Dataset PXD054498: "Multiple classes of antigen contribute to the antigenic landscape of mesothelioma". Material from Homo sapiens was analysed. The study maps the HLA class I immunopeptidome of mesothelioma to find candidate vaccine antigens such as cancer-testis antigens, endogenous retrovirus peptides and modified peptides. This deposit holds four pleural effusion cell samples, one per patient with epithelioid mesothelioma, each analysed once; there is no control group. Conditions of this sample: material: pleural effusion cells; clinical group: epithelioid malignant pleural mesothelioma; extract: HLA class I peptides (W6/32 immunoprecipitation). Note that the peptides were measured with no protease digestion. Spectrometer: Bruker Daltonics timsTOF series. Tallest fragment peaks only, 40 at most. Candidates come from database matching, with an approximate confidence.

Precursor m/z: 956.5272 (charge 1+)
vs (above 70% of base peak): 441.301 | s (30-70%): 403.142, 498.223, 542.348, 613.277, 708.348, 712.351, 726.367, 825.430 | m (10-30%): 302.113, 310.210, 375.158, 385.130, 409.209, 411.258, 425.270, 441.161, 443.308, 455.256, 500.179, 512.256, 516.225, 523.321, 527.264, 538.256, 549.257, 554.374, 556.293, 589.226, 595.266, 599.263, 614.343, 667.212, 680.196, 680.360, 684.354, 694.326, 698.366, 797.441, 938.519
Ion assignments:
441.301 → y4
554.374 → y5
403.142 → b4
516.225 → b5
613.277 → b6
712.351 → b7
825.430 → b8
385.130 → b4-H2O
498.223 → b5-H2O
595.266 → b6-H2O
694.326 → b7-H2O
684.354 → a7
797.441 → a8
938.519 → parent-H2O
310.210 → int(IPV)
Proposed peptides:
1. SEGEIPVLL (very strong, 99%)
Modifications: none
Chemical formula: C43H73N9O15
Calculated monoisotopic mass: 955.5226 Da
Share of listed intensity explained: 53%
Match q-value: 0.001
Protein: Leucine-rich repeat neuronal protein 4 (LRRN4, Q8WUT4)
Protein's organism: Homo sapiens
Stretches of unproven order: S1-E4